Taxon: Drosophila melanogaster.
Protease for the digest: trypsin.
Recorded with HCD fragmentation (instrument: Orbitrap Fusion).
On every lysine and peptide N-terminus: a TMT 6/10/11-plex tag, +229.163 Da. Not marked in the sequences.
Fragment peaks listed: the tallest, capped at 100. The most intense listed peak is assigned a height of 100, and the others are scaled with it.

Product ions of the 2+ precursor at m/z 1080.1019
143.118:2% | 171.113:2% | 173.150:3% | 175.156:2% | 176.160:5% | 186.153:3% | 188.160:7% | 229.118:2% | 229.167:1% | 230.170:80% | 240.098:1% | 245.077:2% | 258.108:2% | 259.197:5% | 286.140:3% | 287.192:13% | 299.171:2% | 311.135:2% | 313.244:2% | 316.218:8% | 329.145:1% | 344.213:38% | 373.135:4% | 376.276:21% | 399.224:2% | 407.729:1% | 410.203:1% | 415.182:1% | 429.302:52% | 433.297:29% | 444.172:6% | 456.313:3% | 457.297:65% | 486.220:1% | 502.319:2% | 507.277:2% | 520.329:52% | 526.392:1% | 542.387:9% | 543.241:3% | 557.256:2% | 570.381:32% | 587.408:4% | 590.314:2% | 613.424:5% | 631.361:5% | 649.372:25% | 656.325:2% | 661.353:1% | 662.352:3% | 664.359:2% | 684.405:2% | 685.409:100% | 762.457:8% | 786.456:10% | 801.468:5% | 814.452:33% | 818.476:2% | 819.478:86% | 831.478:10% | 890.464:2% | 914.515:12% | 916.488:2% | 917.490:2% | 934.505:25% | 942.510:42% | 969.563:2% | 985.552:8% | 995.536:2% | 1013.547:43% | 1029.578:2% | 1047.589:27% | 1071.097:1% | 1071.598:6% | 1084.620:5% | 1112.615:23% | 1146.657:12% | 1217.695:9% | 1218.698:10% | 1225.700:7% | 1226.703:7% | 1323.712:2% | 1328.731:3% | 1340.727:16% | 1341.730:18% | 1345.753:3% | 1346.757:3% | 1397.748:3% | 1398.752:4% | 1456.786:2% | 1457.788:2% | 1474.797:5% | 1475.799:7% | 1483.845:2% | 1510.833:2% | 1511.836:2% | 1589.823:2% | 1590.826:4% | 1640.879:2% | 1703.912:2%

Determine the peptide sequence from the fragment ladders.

Precursor record: m/z 1080.1019 | charge 2+ | neutral mass 2158.189 Da.

y series, C-terminal end first, starting from the mass of water plus a proton (19.018):
y1 376.276: +357.258 = K(+229.16)
y2 433.297: +57.021 = G
y3 520.329: +87.032 = S
y4 649.372: +129.043 = E
y5 762.457: +113.085 = L/I
y6 819.478: +57.021 = G
y7 934.505: +115.027 = D
y8 1047.589: +113.084 = L/I
y9 1146.657: +99.068 = V
y10 1217.695: +71.038 = A
y11 1345.753: +128.058 = Q
y12 1474.797: +129.044 = E
y13 1589.823: +115.026 = D
Step from the final y ion to the whole peptide (MH+): 569.37 = a stretch of undetermined residues

Reading from the N-terminal end, the b series starts at a proton (1.007):
b1 287.192: +286.185 = G with the terminal +229.16
b2 344.213: +57.021 = G
b3 457.297: +113.084 = L/I
b4 570.381: +113.084 = L/I
b5 685.409: +115.028 = D
b6 814.452: +129.043 = E
b7 942.510: +128.058 = Q
b8 1013.547: +71.037 = A
b9 1112.615: +99.068 = V
b10 1225.700: +113.085 = L/I
b11 1340.727: +115.027 = D
b12 1397.748: +57.021 = G
b13 1510.833: +113.085 = L/I

Match: GGIIDEQAVLDGLESGK, calculated mass 2158.189 Da. The mass differences alone cannot distinguish L from I.

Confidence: confident, 99%
Assignments: 143.118 (internal-GI-CO), 171.113 (internal-GI), 229.118 (internal-ID), 230.170 (cleaved tag), 240.098 (internal-EQ-H2O), 245.077 (internal-DE), 258.108 (internal-EQ), 259.197 (a1), 286.140 (internal-LDG), 287.192 (b1), 299.171 (internal-QAV), 311.135 (internal-EQA-H2O), 316.218 (a2), 329.145 (internal-EQA), 344.213 (b2), 373.135 (internal-DEQ), 376.276 (y1), 399.224 (internal-GIID), 415.182 (internal-DGLE), 429.302 (a3), 433.297 (y2), 444.172 (internal-DEQA), 457.297 (b3), 486.220 (internal-IDEQ), 502.319 (y3-H2O), 520.329 (y3), 542.387 (a4), 570.381 (b4), 631.361 (y4-H2O), 649.372 (y4), 685.409 (b5), 762.457 (y5), 786.456 (a6), 801.468 (y6-H2O), 814.452 (b6), 819.478 (y6), 914.515 (a7), 916.488 (y7-H2O), 917.490 (y7-H2O iso1), 934.505 (y7), 942.510 (b7), 985.552 (a8), 995.536 (b8-H2O), 1013.547 (b8), 1029.578 (y8-H2O), 1047.589 (y8), 1071.097 (precursor-H2O(2+)), 1071.598 (precursor-NH3(2+)), 1084.620 (a9), 1112.615 (b9), 1146.657 (y9), 1217.695 (y10), 1218.698 (y10 iso1), 1225.700 (b10), 1226.703 (b10 iso1), 1323.712 (b11-NH3), 1328.731 (y11-NH3), 1340.727 (b11), 1341.730 (b11 iso1), 1345.753 (y11), 1346.757 (y11 iso1), 1397.748 (b12), 1398.752 (b12 iso1), 1456.786 (y12-H2O), 1457.788 (y12-H2O iso1), 1474.797 (y12), 1475.799 (y12 iso1), 1510.833 (b13), 1511.836 (b13 iso1), 1589.823 (y13), 1590.826 (y13 iso1)